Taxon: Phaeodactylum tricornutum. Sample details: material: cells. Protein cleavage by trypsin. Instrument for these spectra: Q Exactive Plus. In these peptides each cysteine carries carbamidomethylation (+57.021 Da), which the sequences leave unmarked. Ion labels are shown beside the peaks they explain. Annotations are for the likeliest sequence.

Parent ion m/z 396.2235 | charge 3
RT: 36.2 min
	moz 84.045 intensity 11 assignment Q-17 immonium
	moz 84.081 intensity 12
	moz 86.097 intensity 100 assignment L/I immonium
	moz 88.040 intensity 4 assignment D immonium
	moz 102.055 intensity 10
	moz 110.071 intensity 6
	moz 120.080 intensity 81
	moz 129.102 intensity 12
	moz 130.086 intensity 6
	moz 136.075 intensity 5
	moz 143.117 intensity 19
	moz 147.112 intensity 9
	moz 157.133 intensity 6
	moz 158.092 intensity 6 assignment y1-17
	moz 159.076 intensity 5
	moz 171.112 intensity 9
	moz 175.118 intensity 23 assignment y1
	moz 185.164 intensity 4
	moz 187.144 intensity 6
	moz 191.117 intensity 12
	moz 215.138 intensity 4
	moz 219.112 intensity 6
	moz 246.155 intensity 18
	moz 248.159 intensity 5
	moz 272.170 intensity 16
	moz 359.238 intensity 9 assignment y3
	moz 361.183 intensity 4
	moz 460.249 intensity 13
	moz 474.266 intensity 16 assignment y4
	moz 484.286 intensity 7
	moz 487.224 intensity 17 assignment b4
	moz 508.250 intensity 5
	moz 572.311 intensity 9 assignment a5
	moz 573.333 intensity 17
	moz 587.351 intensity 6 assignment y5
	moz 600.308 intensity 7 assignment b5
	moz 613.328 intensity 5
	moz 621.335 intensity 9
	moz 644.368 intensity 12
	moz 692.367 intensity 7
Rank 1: SRDQILDALR - 99%
Theoretical neutral mass: 1185.6466 Da | Precursor mass error: +1.8 ppm | Share of listed intensity explained: 39% | Bond coverage: 5 of 9 | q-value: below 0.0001 | From protein: Kinase (PTTT1_LOCUS51532, A0A8J9X8E0) | Species: Phaeodactylum tricornutum | Measured neutral mass: 1185.649 Da | Residues the ladder does not order: S1-Q4, A8-L9